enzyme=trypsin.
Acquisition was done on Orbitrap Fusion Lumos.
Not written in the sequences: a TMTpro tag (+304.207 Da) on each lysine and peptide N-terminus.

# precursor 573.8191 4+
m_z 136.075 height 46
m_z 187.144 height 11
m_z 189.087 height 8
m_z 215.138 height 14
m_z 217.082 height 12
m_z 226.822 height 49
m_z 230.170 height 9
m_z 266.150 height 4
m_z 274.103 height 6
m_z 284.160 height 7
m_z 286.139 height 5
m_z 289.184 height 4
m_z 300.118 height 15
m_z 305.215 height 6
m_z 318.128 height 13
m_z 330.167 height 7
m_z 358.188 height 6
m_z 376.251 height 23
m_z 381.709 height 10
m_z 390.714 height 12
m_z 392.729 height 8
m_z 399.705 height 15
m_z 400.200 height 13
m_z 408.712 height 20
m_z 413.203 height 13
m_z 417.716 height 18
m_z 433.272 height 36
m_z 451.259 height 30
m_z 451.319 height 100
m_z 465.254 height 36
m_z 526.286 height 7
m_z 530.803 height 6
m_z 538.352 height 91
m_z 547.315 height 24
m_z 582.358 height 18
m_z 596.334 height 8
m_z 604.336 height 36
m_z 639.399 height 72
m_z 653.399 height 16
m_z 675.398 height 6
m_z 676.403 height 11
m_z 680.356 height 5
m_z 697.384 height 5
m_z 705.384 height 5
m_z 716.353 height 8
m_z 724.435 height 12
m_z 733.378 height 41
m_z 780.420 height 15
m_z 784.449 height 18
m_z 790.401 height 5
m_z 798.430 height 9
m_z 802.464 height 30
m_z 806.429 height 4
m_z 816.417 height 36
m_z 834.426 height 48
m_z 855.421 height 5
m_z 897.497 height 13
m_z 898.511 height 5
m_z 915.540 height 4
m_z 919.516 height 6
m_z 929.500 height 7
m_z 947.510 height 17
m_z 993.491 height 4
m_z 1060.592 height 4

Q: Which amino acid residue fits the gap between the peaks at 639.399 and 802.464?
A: For a gap of 163.065, the match is tyrosine (Y), with residue mass 163.063.

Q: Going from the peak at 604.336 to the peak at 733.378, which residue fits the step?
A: gap=129.042; residue=glutamate (E); residue mass=129.043

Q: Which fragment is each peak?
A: 451.319 -> y1 +K | 538.352 -> y2 +S | 639.399 -> y3 +T | 802.464 -> y4 +Y | 915.540 -> y5 +L | 376.251 -> b1 +A | 433.272 -> b2 +G | 547.315 -> b3 +N | 604.336 -> b4 +G | 733.378 -> b5 +E | 834.426 -> b6 +T | 947.510 -> b7 +I | 1060.592 -> b8 +L | 784.449 -> y4-H2O | 392.729 -> y4-H2O^2 | 898.511 -> y5-NH3 | 716.353 -> b5-NH3 | 816.417 -> b6-H2O | 929.500 -> b7-H2O | 705.384 -> a5 | 806.429 -> a6 | 919.516 -> a7 | 187.144 -> int(TI-CO) | 189.087 -> int(TS) | 215.138 -> int(TI) | 217.082 -> int(SE) | 300.118 -> int(TSE-H2O) | 318.128 -> int(TSE) | 330.167 -> int(SEL) | 136.075 -> immonium Y | 305.215 -> cleaved tag

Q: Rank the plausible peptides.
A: AGNGETILTSELYTSK
Conf.: 0.99

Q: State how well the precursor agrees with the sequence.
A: The deviation from the calculated m/z of 573.8199 is -1.4 ppm.

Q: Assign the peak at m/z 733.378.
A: The peak at m/z 733.378 is the ion b5, which here means the first 5 residues (AGNGE), charge 1+.

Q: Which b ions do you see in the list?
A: b1, b2, b3, b4, b5, b6, b7 and b8.

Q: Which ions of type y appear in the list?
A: y1, y2, y3, y4 and y5.